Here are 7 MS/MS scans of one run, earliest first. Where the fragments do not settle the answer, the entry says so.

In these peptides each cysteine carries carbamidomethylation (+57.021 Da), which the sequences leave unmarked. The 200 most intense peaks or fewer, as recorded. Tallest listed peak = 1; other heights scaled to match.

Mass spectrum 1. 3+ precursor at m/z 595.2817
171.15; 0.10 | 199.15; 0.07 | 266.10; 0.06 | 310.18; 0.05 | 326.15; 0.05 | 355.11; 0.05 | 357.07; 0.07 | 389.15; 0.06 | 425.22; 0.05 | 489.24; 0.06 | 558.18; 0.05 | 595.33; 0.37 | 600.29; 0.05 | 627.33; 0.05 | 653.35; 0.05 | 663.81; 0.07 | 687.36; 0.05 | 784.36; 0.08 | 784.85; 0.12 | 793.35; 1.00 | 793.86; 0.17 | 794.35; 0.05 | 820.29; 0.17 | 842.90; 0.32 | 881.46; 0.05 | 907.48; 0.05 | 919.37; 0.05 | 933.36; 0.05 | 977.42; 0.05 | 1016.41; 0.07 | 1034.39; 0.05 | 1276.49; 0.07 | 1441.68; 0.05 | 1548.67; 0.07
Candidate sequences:
  VVGSDRCEDITQNYK (0.90)
Theoretical neutral mass: 1782.8207 Da | Neutral mass: 1782.823 Da
Assigned peaks: 793.35 -> y13++, 842.90 -> y14++, 793.86 -> y13++ 13C, 784.85 -> y13-NH3++, 171.15 -> a2, 784.36 -> y13-H2O++, 663.81 -> y10++, 199.15 -> b2, 310.18 -> y2, 881.46 -> y7, 1441.68 -> y11

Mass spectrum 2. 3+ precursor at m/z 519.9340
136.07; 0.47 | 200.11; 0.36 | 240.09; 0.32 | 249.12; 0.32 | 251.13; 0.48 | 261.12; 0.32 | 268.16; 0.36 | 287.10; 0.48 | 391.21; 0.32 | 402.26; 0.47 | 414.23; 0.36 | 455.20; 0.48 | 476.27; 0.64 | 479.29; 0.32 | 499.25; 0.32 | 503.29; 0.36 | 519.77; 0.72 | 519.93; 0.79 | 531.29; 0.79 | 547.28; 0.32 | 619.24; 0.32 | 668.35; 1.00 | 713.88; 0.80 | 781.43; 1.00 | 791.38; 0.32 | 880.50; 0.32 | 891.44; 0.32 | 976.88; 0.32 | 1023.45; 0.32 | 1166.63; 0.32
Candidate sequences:
  MPYTNAVIHEVQR (0.99)
Theoretical neutral mass: 1556.7769 Da | Neutral mass: 1556.780 Da
Assigned peaks: 781.43 -> y6, 668.35 -> y5, 713.88 -> y12++, 531.29 -> y4, 519.93 -> prec+++, 476.27 -> y8++, 1166.63 -> y10, 391.21 -> y6++, 880.50 -> y7

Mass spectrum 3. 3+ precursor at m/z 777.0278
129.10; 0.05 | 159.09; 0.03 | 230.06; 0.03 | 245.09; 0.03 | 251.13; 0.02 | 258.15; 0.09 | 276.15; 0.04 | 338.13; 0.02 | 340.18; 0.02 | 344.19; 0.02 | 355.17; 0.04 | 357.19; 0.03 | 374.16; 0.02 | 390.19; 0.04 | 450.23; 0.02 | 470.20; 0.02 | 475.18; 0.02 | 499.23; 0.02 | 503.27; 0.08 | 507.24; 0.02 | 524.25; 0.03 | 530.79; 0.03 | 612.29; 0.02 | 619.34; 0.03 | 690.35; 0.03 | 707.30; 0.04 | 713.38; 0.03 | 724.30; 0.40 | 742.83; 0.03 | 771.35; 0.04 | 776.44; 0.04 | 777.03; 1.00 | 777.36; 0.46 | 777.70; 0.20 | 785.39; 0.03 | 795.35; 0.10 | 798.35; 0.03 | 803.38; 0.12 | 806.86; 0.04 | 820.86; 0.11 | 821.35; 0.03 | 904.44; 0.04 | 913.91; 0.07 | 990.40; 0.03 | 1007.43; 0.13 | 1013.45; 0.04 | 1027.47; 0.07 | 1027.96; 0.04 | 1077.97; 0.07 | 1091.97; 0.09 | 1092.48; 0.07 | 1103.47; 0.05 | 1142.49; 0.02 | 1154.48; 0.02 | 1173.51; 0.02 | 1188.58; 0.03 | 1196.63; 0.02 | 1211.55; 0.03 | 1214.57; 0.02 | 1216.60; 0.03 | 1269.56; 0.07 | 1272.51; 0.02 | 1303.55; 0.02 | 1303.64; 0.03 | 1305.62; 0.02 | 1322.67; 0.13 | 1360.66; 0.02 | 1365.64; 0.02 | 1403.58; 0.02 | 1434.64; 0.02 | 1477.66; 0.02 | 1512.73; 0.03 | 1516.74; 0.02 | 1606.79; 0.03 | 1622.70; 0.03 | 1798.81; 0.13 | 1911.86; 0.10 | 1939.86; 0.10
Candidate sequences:
  RYTMGDAPDFDRSQWLNEK (0.99)
Theoretical neutral mass: 2328.0593 Da | Neutral mass: 2328.062 Da
Assigned peaks: 724.30 -> b6, 1007.43 -> b9, 1322.67 -> y10, 803.38 -> y13++, 820.86 -> b14++, 1911.86 -> a16, 795.35 -> b7, 1939.86 -> b16, 258.15 -> y2-H2O, 1091.97 -> b18++, 503.27 -> y4, 913.91 -> b15++, 1077.97 -> y18-H2O++, 1092.48 -> b18++ 13C, 1027.47 -> b17++, 771.35 -> prec-NH3+++, 390.19 -> y3, 276.15 -> y2, 904.44 -> y7, 821.35 -> b14++ 13C, 530.79 -> y8++, 990.40 -> b9-NH3, 1622.70 -> b14-H2O, 475.18 -> int(PDFD), 1154.48 -> b10, 1305.62 -> y10-NH3, 1516.74 -> y12-H2O

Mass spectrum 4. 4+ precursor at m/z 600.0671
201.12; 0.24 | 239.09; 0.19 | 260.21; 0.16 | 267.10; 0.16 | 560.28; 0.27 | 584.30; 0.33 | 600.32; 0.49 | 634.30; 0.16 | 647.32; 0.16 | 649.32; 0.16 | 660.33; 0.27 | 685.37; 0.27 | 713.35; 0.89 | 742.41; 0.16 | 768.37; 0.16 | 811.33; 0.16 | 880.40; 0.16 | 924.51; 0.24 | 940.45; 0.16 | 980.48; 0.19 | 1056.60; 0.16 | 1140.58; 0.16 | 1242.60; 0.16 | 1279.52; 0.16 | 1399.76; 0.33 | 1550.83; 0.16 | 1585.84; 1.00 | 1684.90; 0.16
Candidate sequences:
  QRVEAEVGESLFQEAHEVVLK (0.60)
Neutral mass: 2396.239 Da
Assigned peaks: 1585.84 -> y14, 713.35 -> b6, 1399.76 -> y12, 924.51 -> y8, 201.12 -> int(SL), 980.48 -> b9-H2O, 647.32 -> b17+++, 1684.90 -> y15

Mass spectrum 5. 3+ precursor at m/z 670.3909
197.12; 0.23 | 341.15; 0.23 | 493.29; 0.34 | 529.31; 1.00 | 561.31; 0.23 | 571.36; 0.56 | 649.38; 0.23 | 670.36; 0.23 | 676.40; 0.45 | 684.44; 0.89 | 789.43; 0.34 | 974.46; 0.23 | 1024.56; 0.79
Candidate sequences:
  SRITIIPQDPVLFPGSLR (0.90)
Theoretical neutral mass: 2008.1469 Da | Neutral mass: 2008.151 Da
Assigned peaks: 529.31 -> y5, 684.44 -> b6, 1024.56 -> b9, 571.36 -> b5, 493.29 -> y9++, 561.31 -> b10++

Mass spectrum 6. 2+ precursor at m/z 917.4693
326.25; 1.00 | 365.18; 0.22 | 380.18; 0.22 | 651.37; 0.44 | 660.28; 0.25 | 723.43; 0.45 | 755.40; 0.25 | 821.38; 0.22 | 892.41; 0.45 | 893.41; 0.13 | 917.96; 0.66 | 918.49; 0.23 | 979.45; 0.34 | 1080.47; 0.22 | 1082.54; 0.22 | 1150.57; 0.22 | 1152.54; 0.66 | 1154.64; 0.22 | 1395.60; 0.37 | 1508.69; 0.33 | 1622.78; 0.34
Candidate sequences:
  VLLLDEATSALDTESEK (0.90)
Theoretical neutral mass: 1832.9255 Da | Neutral mass: 1832.924 Da
Assigned peaks: 326.25 -> b3, 892.41 -> y8, 1395.60 -> y13, 979.45 -> y9, 1508.69 -> y14, 821.38 -> y7, 893.41 -> y8 13C

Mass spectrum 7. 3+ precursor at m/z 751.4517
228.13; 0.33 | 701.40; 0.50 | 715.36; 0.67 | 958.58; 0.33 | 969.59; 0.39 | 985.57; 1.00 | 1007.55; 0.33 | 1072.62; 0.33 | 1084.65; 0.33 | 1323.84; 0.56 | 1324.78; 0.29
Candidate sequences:
  GKLPPGPTPLPIVGNILQVDVK (0.60)
Neutral mass: 2251.333 Da
Assigned peaks: 985.57 -> y9, 958.58 -> b10, 1084.65 -> y10, 1324.78 -> b14

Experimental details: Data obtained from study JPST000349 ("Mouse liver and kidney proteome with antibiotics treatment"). Sample: Mus musculus. For digestion, trypsin was used. The data come from TripleTOF 5600.